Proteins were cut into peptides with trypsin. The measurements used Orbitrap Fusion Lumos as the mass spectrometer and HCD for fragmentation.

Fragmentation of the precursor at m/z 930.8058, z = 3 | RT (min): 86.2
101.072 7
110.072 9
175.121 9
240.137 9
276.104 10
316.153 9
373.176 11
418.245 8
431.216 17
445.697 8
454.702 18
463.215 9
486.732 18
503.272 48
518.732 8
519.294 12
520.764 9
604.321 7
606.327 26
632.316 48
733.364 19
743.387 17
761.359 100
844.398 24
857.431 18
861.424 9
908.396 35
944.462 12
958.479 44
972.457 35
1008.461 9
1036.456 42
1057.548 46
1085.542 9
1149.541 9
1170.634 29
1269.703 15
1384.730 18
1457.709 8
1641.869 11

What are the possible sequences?
[+229.1629]-GTDEEM[+15.9949]QIGSLDVIVTNHSTGVSR (near certain)

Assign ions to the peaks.
175.121 -> y1, 418.245 -> y4, 519.294 -> y5, 606.327 -> y6, 743.387 -> y7, 857.431 -> y8, 958.479 -> y9, 1057.548 -> y10, 1170.634 -> y11, 1269.703 -> y12, 1384.730 -> y13, 1641.869 -> y16, 503.272 -> b3, 632.316 -> b4, 761.359 -> b5, 908.396 -> b6, 1036.456 -> b7, 1149.541 -> b8, 520.764 -> y10-NH3^2, 844.398 -> b6-CH4SO, 972.457 -> b7-CH4SO, 1085.542 -> b8-CH4SO, 1457.709 -> b12-CH4SO, 604.321 -> a4, 733.364 -> a5, 1008.461 -> a7, 276.104 -> int(M[+15.9949]Q), 316.153 -> int(SLD), 373.176 -> int(GSLD), 101.072 -> immonium Q, 110.072 -> immonium H

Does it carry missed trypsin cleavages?
Zero missed sites.